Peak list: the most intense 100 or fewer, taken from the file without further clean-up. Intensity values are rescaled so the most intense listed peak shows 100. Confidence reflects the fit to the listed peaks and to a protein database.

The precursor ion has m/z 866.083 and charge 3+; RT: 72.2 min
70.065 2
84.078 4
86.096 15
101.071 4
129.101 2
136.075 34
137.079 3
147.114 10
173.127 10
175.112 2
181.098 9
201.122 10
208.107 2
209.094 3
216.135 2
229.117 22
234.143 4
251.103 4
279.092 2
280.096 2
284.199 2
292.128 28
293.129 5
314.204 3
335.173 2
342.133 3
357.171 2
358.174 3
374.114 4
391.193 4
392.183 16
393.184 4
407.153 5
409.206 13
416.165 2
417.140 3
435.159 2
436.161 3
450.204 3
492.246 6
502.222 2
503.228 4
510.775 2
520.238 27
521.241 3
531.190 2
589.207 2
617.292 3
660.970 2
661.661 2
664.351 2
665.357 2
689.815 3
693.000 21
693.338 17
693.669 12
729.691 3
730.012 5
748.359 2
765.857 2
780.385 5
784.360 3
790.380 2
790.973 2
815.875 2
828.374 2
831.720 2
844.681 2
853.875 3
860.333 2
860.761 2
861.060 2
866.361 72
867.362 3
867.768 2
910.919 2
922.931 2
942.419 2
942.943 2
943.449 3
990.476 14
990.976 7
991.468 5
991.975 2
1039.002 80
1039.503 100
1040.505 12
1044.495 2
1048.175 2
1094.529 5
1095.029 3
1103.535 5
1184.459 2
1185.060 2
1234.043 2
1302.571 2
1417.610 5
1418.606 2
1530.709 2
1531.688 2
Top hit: IDYQPPGAMGAASAMDKDITLSESK (good)
Mods: none; Molecular formula: C110H178N28O40S2; Theoretical neutral mass: 2595.2197 Da; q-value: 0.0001; Protein: ABC transporter substrate-binding protein (dppA, I3R0P6); Protein positions: 591-615; Order taken from the database: I1-D2, P6-A11, A12-D16, K17-I19, T20-E23
Ions assigned: 70.065 = P immonium | 86.096 = L/I immonium | 101.071 = Q immonium | 129.101 = y1-H2O | 136.075 = Y immonium | 137.079 = Y immonium iso1 | 147.114 = y1 | 201.122 = a2 | 216.135 = y2-H2O | 229.117 = b2 | 234.143 = y2 | 292.128 = internal YQ | 293.129 = internal YQ iso1 | 392.183 = b3 | 393.184 = b3 iso1 | 407.153 = internal DYQ | 492.246 = a4 | 502.222 = b4-H2O | 510.775 = y9(2+) | 520.238 = b4 | 521.241 = b4 iso1 | 617.292 = b5 | 664.351 = y6 | 748.359 = y14(2+) | 990.476 = y20(2+) | 990.976 = y20(2+) iso1 | 1039.002 = y21(2+) | 1039.503 = y21(2+) iso1 | 1094.529 = y22-NH3(2+) | 1095.029 = y22-NH3(2+) iso1

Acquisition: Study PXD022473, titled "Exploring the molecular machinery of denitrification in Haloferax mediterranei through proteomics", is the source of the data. Origin (species): Haloferax mediterranei ATCC 33500. Sample details: strain: R-4 (ATCC 33500); material: membrane fraction (detergent micelles); genotype: wild type; treatment: anaerobic with 50 mM nitrate (denitrifying); time: 6 days anaerobic incubation; medium: 20% salt water with 0.5% yeast extract; extract: Triton X-100 solubilised membrane proteins; method: reversed-phase peptide LC, positive ESI QTOF, Auto MS/MS. The protein sample was treated with trypsin for digestion. Precursor fragmentation: CID.